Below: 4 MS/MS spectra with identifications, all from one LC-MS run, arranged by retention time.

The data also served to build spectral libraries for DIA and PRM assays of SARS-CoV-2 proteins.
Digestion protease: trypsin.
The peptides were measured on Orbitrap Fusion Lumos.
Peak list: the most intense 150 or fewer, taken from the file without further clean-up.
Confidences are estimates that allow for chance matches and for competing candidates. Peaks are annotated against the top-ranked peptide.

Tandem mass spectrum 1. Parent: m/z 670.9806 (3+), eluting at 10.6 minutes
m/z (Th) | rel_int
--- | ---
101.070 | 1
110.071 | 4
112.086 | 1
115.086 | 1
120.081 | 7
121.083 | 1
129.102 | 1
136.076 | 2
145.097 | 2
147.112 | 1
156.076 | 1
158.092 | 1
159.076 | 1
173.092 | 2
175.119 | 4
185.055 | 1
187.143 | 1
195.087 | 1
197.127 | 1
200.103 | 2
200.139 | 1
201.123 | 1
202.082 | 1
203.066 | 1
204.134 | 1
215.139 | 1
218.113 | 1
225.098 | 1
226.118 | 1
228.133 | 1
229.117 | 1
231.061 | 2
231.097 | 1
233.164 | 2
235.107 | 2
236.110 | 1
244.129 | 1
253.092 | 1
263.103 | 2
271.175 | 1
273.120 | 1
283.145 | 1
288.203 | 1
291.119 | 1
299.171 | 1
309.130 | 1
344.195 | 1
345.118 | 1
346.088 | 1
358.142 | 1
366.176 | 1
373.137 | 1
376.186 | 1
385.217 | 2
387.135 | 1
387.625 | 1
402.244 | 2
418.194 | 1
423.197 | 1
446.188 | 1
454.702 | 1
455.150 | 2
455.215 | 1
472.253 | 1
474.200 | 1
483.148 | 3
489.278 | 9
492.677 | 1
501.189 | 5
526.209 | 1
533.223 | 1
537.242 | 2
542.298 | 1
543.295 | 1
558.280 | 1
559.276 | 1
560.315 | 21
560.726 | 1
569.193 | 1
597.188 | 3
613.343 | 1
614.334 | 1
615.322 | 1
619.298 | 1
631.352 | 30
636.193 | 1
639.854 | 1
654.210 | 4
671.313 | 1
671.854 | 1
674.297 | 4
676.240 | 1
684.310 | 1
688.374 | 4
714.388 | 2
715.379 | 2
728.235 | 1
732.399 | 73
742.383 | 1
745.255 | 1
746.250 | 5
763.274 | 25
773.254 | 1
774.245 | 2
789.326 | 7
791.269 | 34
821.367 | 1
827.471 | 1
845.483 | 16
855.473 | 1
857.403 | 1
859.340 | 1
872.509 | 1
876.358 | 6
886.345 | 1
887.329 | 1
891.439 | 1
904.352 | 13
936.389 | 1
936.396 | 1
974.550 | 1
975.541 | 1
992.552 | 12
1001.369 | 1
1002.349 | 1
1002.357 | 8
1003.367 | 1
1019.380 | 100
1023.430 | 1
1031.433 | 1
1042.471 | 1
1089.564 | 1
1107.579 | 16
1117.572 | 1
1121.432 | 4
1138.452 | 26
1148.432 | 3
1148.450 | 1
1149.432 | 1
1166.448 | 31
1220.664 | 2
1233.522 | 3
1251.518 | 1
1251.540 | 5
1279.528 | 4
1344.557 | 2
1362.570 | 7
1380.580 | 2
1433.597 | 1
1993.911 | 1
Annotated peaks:
110.071 H immonium
112.086 R-NH3 immonium
120.081 F immonium
121.083 F immonium 13C
145.097 internal-TA-CO
158.092 y1-NH3+
159.076 internal-AS
173.092 internal-TA
175.119 y1+
187.143 internal-IT-CO
195.087 internal-GH
197.127 internal-IT-H2O
200.139 internal-NL-CO
201.123 internal-ID-CO
202.082 internal-SN
203.066 a2+
215.139 internal-IT
225.098 internal-DH-CO
226.118 internal-TAA-H2O
228.133 internal-NL
229.117 internal-ID
231.061 b2+
235.107 internal-DF-CO
236.110 internal-DF-CO 13C
244.129 internal-TAA
253.092 internal-DH
263.103 internal-DF
271.175 y2-NH3+
273.120 internal-ASN
288.203 y2+
309.130 internal-HNG
346.088 b3+
366.176 internal-HID
376.186 internal-IDF
385.217 y3-NH3+
387.135 b7-H2O++
387.625 b7-NH3++
402.244 y3+
423.197 internal-GHID
446.188 internal-HNGH
455.150 a4+
472.253 y4-NH3+
483.148 b4+
489.278 y4+
501.189 b9-H2O++
560.315 y5+
569.193 a5+
597.188 b5+
613.343 y6-H2O+
631.352 y6+
654.210 b6+
714.388 y7-H2O+
715.379 y7-NH3+
732.399 y7+
763.274 a7+
773.254 b7-H2O+
774.245 b7-NH3+
791.269 b7+
827.471 y8-H2O+
845.483 y8+
876.358 a8+
886.345 b8-H2O+
887.329 b8-NH3+
904.352 b8+
992.552 y9+
1001.369 b9-H2O+
1002.357 b9-NH3+
1003.367 b9-NH3+ 13C
1019.380 b9+
1089.564 y10-H2O+
1107.579 y10+
1138.452 a10+
1148.432 b10-H2O+
1149.432 b10-H2O+ 13C
1166.448 b10+
1220.664 y11+
1251.540 a11+
1279.528 b11+
1362.570 b12-H2O+
1380.580 b12+
1433.597 b13-H2O+
Suggested sequence: DDDHNGHIDFITAASNLR
Confidence in the match: near certain

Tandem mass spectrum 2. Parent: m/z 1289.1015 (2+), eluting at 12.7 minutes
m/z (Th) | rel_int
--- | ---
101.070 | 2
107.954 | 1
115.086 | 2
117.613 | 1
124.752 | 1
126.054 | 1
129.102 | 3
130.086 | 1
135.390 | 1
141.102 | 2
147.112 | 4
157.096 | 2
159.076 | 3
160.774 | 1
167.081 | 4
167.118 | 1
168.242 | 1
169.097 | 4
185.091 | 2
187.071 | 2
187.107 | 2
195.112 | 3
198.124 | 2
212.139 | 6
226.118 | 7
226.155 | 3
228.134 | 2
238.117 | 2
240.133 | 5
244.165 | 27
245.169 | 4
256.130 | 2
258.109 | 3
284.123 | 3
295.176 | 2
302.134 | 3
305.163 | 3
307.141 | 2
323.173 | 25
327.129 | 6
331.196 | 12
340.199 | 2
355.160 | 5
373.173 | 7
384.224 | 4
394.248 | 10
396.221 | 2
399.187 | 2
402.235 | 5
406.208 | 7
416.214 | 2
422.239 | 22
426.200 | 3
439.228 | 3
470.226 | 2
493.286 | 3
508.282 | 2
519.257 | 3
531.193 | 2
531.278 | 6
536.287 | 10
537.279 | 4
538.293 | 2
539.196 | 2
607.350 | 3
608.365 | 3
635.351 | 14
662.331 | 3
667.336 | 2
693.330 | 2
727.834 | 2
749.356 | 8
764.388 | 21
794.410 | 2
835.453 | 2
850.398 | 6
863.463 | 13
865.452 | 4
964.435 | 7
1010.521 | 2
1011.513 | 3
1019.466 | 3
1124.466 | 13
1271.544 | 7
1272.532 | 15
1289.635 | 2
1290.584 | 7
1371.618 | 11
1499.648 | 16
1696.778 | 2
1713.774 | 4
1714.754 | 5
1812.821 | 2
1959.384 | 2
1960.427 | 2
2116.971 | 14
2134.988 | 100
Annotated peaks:
101.070 Q immonium
129.102 y1-H2O+
130.086 y1-NH3+
147.112 y1+
159.076 b2+
226.155 y2-H2O+
238.117 internal-ASP-H2O
240.133 b3-H2O+
244.165 y2+
245.169 y2+ 13C
256.130 internal-ASP
284.123 internal-DAP
302.134 internal-SVD
323.173 internal-PPQ
331.196 y3+
355.160 b4-H2O+
373.173 b4+
384.224 y4-H2O+
402.235 y4+
422.239 internal-PPQV
426.200 b5-H2O+
439.228 internal-PQVN
531.278 y5+
635.351 internal-PPQVNV
662.331 y6+
749.356 y7+
850.398 y8+
865.452 b9+
964.435 y9+
1124.466 y10+
1271.544 y11+
1499.648 y13+
2116.971 y19-NH3+
Suggested sequence: ASVDAPPQVNVEVFC(cam)NTSMEASPK
Confidence in the match: near certain

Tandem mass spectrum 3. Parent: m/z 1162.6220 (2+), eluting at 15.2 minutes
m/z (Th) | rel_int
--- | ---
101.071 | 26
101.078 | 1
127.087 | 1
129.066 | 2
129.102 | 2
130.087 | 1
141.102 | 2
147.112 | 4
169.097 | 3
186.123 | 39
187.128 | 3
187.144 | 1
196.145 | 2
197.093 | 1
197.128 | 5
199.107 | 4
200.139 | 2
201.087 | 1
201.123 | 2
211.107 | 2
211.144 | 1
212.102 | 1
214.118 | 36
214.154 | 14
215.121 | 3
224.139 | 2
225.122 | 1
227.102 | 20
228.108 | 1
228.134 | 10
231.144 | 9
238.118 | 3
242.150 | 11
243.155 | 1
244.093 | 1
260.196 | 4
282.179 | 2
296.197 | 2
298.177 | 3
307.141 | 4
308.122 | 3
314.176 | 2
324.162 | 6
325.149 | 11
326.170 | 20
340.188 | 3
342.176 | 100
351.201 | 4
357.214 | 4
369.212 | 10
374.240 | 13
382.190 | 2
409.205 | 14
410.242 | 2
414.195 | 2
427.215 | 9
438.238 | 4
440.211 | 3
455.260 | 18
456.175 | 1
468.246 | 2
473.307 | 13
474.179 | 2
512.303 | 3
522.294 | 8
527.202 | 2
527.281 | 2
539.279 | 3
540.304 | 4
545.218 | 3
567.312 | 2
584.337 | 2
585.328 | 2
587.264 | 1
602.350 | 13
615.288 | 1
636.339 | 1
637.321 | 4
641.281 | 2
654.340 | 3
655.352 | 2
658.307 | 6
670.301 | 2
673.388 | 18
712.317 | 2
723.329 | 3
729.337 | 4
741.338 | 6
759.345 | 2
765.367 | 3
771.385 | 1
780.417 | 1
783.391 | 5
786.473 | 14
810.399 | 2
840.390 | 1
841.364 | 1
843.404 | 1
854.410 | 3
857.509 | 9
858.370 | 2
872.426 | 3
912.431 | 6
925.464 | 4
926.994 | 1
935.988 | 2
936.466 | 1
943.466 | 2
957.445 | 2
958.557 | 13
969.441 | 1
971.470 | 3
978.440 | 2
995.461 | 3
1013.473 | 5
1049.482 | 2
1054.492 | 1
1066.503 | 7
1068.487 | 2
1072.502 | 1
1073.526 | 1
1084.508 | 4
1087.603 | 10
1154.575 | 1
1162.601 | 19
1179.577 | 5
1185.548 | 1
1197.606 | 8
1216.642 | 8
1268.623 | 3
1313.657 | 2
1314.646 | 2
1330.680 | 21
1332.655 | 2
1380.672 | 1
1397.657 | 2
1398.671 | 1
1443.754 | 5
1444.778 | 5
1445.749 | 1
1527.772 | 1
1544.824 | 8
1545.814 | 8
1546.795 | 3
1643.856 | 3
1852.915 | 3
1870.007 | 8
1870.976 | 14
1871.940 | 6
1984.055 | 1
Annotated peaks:
101.071 Q immonium
129.102 y1-H2O+
130.087 y1-NH3+
147.112 y1+
186.123 a2+
187.128 a2+ 13C
197.093 b2-NH3+
199.107 internal-PE-CO
200.139 internal-VQ-CO
201.087 internal-AE
201.123 internal-VT
211.144 internal-LP
214.118 b2+
214.154 internal-QL-CO
215.121 b2+ 13C
227.102 internal-PE
228.108 internal-PE 13C
228.134 internal-VQ
242.150 internal-QL
243.155 internal-QL 13C
244.093 internal-NE
260.196 y2+
324.162 b3-H2O+
325.149 b3-NH3+
326.170 internal-PEV
340.188 internal-LPE
342.176 b3+
357.214 y3-NH3+
374.240 y3+
414.195 internal-AEVN
438.238 b4-NH3+
455.260 b4+
468.246 internal-QLPE
473.307 y4+
474.179 internal-NEET
540.304 internal-PEVTI
584.337 y5-H2O+
585.328 y5-NH3+
602.350 y5+
673.388 y6+
780.417 b7+
786.473 y7+
857.509 y8+
958.557 y9+
1087.603 y10+
1216.642 y11+
1313.657 y12-NH3+
1330.680 y12+
1443.754 y13+
1527.772 y14-NH3+
1544.824 y14+
Suggested sequence: NVQLPEVTINEETALAEVNLK
Confidence in the match: near certain

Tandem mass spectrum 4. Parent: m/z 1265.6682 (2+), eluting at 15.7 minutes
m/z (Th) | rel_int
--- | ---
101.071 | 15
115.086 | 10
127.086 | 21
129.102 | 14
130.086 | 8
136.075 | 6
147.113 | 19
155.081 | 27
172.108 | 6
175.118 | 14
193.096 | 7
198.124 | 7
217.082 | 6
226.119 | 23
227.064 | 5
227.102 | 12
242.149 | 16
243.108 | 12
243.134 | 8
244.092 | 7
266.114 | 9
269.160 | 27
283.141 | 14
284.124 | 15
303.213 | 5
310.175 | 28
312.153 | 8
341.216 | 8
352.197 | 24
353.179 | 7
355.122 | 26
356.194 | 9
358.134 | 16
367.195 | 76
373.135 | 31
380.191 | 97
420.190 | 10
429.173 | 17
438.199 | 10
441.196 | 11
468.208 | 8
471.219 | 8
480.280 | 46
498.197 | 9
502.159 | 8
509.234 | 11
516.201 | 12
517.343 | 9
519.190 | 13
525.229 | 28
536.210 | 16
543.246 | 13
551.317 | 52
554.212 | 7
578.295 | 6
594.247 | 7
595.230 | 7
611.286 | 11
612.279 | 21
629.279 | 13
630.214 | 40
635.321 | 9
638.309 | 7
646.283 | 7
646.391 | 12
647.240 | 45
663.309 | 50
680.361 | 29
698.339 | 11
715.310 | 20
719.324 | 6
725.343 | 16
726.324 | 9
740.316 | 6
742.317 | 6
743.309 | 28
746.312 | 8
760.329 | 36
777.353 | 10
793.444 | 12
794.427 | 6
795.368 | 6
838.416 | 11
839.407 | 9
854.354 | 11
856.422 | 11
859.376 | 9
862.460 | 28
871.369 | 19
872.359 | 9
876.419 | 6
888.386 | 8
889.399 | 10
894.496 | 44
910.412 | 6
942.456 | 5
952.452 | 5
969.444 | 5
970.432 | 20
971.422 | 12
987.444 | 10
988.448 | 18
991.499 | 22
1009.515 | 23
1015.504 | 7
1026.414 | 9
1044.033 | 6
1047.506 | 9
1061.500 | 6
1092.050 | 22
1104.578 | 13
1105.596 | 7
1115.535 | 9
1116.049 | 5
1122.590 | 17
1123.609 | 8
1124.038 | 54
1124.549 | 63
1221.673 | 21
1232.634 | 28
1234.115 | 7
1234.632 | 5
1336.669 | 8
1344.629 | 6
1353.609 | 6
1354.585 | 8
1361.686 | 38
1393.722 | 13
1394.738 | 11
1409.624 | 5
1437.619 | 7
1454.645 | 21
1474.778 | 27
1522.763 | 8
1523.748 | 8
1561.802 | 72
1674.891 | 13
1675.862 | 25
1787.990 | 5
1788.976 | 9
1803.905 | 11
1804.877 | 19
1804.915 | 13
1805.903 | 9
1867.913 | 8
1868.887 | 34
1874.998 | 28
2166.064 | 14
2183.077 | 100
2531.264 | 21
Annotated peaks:
101.071 Q immonium
175.118 y1+
217.082 a2+
227.064 b2-H2O+
303.213 y2+
355.122 b3-H2O+
373.135 b3+
468.208 b4-H2O+
517.343 y4+
525.229 b5-H2O+
543.246 b5+
638.309 b6-H2O+
646.391 y5+
725.343 b7-H2O+
726.324 b7-NH3+
838.416 b8-H2O+
839.407 b8-NH3+
856.422 b8+
862.460 y7+
894.496 y15++
991.499 y8+
1104.578 y9+
1232.634 y10+
1361.686 y11+
1474.778 y12+
1561.802 y13+
1674.891 y14+
1787.990 y15+
1867.913 b17-NH3+
1874.998 y16+
Suggested sequence: EDQLGLSLLSLEQLESEETLKR
Confidence in the match: near certain
Probably co-isolated: GPEPGPQPTM(ox)EGDVLDTLEALGYK [z=2] - y1+ 147.113, b2+ 155.081, b3+ 284.124, y2+ 310.175, y3+ 367.195, b5+ 438.199, y4+ 480.280, y5+ 551.317, b7+ 663.309, y6+ 680.361, y7+ 793.444, y9+ 1009.515, y11+ 1221.673, y13+ 1393.722, y14+ 1522.763